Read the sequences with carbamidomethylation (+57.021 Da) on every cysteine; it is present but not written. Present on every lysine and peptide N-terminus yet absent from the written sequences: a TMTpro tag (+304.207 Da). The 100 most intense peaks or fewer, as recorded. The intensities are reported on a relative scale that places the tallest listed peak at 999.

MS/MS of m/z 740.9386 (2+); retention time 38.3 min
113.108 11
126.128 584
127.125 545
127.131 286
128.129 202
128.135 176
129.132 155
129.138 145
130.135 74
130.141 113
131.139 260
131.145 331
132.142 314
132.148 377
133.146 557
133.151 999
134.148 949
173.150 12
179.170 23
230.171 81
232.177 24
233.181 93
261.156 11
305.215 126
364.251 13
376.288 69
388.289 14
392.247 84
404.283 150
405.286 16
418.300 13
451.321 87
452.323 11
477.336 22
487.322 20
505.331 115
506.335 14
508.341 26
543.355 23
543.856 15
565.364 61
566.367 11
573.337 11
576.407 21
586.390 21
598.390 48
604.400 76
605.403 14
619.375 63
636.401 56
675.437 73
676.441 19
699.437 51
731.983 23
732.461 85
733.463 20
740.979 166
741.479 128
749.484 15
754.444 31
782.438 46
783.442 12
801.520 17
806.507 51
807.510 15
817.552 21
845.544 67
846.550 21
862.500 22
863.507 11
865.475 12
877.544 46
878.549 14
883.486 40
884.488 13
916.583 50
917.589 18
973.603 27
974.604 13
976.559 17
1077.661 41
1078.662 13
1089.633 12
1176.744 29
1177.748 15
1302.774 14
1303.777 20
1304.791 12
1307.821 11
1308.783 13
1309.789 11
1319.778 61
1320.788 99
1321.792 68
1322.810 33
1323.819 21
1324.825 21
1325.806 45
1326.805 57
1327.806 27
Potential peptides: {"SINYTFK": "very strong, 99%"}
PTMs: only the fixed ones; Molecular formula: C57[13C]14H111N11[15N]4O18; Theoretical neutral mass: 1479.8583 Da; Mass error: +3.0 ppm; Bonds covered: 6 of 6; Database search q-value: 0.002; Precursor neutral mass: 1479.863 Da; Peptide ends: one end was not made by the enzyme; Residues the ladder does not order: none
Fragment matches:
- reporter, 126.128
- reporter, 127.125
- reporter, 127.131
- reporter, 128.129
- reporter, 128.135
- reporter, 129.132
- reporter, 129.138
- reporter, 130.135
- reporter, 130.141
- reporter, 131.139
- reporter, 131.145
- reporter, 132.142
- reporter, 132.148
- reporter, 133.146
- reporter, 133.151
- reporter, 134.148
- whole tag, 305.215
- a1, 364.251
- b1, 392.247
- y1, 451.321
- y1 13C, 452.323
- a2, 477.336
- b2-18, 487.322
- b2, 505.331
- b2 13C, 506.335
- y2, 598.390
- b3, 619.375
- y3, 699.437
- a4, 754.444
- b4, 782.438
- b4 13C, 783.442
- y4, 862.500
- y4 13C, 863.507
- b5-18, 865.475
- b5, 883.486
- b5 13C, 884.488
- y6, 1089.633

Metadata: The sample was sourced from Homo sapiens. Sample details: material: cells; health: childhood B cell precursor acute lymphoblastic leukemia; extract: soluble protein after heat treatment; fraction: 56. Cleavage enzyme: trypsin. MS instrument: Q Exactive HF | fragmentation: HCD.